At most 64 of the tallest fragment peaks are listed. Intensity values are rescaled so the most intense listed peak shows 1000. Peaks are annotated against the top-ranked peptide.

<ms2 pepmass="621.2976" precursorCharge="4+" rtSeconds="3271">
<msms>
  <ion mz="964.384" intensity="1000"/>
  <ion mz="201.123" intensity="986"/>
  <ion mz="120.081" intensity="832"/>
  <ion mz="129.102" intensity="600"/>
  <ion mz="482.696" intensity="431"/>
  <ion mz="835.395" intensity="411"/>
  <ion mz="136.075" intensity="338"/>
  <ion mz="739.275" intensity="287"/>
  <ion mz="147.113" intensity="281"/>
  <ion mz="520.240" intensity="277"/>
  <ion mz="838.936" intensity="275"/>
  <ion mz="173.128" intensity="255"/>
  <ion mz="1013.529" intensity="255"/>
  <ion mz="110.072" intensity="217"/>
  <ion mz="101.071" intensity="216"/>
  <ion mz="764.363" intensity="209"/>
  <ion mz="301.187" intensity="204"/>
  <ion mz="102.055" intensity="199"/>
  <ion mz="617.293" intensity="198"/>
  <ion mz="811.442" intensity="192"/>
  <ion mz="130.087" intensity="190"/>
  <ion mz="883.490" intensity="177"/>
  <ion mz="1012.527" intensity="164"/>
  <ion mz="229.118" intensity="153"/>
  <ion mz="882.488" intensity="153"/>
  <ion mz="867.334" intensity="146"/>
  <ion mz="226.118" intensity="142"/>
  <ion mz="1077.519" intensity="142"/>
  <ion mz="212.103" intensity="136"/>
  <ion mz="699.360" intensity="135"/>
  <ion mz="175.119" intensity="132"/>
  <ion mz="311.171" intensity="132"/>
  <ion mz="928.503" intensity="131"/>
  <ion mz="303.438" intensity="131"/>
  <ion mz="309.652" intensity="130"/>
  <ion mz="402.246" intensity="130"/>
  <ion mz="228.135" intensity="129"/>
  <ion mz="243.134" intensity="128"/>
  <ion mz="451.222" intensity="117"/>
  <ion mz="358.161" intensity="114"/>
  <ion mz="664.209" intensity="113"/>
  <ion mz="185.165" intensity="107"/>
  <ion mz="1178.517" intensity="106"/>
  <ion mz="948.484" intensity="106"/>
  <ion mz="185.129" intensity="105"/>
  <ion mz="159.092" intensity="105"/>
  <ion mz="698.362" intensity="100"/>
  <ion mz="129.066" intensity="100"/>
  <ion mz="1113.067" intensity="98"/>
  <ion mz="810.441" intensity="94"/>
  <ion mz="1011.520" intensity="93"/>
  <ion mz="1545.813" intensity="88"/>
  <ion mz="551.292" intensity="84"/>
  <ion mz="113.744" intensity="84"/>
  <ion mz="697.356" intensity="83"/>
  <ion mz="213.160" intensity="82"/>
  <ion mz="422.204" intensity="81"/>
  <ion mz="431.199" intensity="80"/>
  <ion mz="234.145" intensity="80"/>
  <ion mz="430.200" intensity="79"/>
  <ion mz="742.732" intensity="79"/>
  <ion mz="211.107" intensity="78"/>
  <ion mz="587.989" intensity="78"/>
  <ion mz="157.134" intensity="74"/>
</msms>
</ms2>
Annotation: 101.071 = imm. Q; 102.055 = imm. E; 120.081 = imm. F; 129.102 = y1-H2O; 130.087 = y1-NH3; 147.113 = y1; 226.118 = b2-H2O; 301.187 = y3; 482.696 = y8^2; 520.240 = b4; 617.293 = b5; 664.209 = internal-PQTC(cys)D; 739.275 = y6; 764.363 = b6; 835.395 = b7; 867.334 = y7; 948.484 = b8; 964.384 = y8; 1077.519 = b9; 1178.517 = y10
Hits:
- KDEFPFALEVQTLPQTC(cys)DGPK - highly likely, 85%
- something unlisted - less likely, 15%
Formula: C109H168N26O36S2 | Calculated monoisotopic mass: 2481.1556 Da | Share of listed intensity explained: 48% | Backbone bonds with an ion: 12 of 20 | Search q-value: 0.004 | From protein: Alpha-2-macroglobulin (A2M, Q7SIH1) | Residues: 1373-1393 | Species: Bos taurus | Measured neutral mass: 2481.161 Da | Stretches of unproven order: K1-F4, V10-Q11, T12-L13, T16-D18, G19-P20

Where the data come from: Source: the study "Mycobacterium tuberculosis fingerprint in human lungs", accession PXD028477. The study covers Homo sapiens and Mycobacterium tuberculosis H37Rv. Conditions of this sample: material: exhaled breath condensate; extract: total protein, trypsin digest. Digestion protease: trypsin. Acquired on Q Exactive HF-X.